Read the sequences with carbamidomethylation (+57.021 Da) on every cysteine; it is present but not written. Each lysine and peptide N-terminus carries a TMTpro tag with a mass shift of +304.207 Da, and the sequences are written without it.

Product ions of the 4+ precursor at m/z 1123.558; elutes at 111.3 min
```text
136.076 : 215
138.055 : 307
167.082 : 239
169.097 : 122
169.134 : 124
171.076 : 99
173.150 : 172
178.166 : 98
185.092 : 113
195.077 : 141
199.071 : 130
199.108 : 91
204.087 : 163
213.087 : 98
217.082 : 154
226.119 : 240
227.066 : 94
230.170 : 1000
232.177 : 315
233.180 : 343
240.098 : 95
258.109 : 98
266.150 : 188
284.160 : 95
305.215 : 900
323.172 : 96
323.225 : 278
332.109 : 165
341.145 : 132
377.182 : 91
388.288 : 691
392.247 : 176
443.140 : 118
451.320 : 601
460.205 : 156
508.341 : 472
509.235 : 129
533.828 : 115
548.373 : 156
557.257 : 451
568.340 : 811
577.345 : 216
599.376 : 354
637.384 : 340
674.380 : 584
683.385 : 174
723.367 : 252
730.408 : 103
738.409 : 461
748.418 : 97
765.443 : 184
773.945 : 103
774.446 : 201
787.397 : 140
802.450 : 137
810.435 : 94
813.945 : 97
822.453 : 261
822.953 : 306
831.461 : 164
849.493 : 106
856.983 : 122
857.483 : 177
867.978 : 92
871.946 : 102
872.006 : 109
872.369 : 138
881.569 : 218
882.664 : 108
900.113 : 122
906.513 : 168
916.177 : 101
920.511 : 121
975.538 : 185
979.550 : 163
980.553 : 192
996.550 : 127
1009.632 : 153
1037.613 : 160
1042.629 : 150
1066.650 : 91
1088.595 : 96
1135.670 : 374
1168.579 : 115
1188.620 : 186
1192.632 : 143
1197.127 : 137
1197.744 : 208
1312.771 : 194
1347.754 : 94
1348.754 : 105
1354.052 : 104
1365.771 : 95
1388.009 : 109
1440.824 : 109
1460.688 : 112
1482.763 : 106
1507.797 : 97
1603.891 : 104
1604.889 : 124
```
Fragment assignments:
* 451.320 = y1
* 508.341 = y2
* 637.384 = y3
* 765.443 = y4
* 1197.744 = y5
* 599.376 = y5 2+
* 1312.771 = y6
* 1440.824 = y7
* 1603.891 = y8
* 802.450 = y8 2+
* 996.550 = y12 2+
* 392.247 = b1
* 881.569 = b3
* 1009.632 = b4
* 1066.650 = b5
* 533.828 = b5 2+
* 723.367 = b8 2+
* 787.397 = b9 2+
* 748.418 = y4-NH3
* 1135.670 = b6-H3PO4
* 568.340 = b6-H3PO4 2+
* 1347.754 = b8-H3PO4
* 674.380 = b8-H3PO4 2+
* 738.409 = b9-H3PO4 2+
* 831.461 = b11-H3PO4 2+
* 266.150 = VSP-H2O internal
* 284.160 = VSP internal
* 341.145 = PDQ internal
* 136.076 = immonium Y
* 305.215 = whole tag
* 1348.754 = b8-H3PO4 13C
* 1604.889 = y8 13C
Best hit: SGKQGS(+79.97)PDQVSPVS(+79.97)EM(+15.99)TSTSLYQDKQEGK
Match confidence: uncertain
Competing matches: SGKQGS(+79.97)PDQVSPVSEM(+15.99)T(+79.97)STSLYQDKQEGK (outside chance); SGKQGS(+79.97)PDQVS(+79.97)PVSEM(+15.99)TSTSLYQDKQEGK (outside chance)
Positional isomers that this scan does not fully resolve.
Taxon: Homo sapiens | Neutral mass: 4490.203 Da

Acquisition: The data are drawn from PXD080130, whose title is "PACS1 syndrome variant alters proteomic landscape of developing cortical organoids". The sample comes from Homo sapiens. The sample: material: cortical organoids. The digesting enzyme was trypsin. These are HCD spectra acquired on Orbitrap Fusion Lumos.